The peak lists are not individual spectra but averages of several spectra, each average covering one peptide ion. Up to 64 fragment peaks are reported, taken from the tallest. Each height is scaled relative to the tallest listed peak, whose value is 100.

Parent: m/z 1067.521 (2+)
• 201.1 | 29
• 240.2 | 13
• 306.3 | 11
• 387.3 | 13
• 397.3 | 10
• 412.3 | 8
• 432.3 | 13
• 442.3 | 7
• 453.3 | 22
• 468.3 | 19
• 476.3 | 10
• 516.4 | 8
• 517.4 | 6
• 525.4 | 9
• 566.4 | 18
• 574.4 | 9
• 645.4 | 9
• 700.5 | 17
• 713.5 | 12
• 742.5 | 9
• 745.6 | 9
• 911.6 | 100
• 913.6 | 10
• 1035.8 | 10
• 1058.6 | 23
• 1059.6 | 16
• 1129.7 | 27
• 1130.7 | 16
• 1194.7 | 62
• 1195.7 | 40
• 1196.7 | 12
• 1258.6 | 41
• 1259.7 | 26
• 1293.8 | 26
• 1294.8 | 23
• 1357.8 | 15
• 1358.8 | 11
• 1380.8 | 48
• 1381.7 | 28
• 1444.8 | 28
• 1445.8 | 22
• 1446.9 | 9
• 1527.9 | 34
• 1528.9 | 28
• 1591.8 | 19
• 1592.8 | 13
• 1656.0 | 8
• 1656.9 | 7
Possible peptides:
#1 TIAEQFSVEAM[Oxidation]PTFLFMR: 99%
Calculated mass: 2133.0275 Da | Bonds covered: 10 of 17 | Residues whose order the peaks leave open: T1-Q5, A10-M11, P12-T13, M17-R18
Matched peaks:
  911.6 y(7)
  1258.6 y(10)
  1444.8 y(12)
  1129.7 y(9)
  1259.7 y(10) isotope
  453.3 y(3)
  1445.8 y(12) isotope
  1591.8 y(13)
  566.4 y(4)
  1130.7 y(9) isotope
  1357.8 y(11)
  1592.8 y(13) isotope
  387.3 a(4)
  713.5 y(5)
  1358.8 y(11) isotope
  306.3 y(2)
  397.3 b(4)-H2O
  525.4 b(5)-H2O

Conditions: Origin (species): Zea mays. The method of fragmentation was HCD. Fragments were measured at unit resolution, so match them within 0.5 m/z.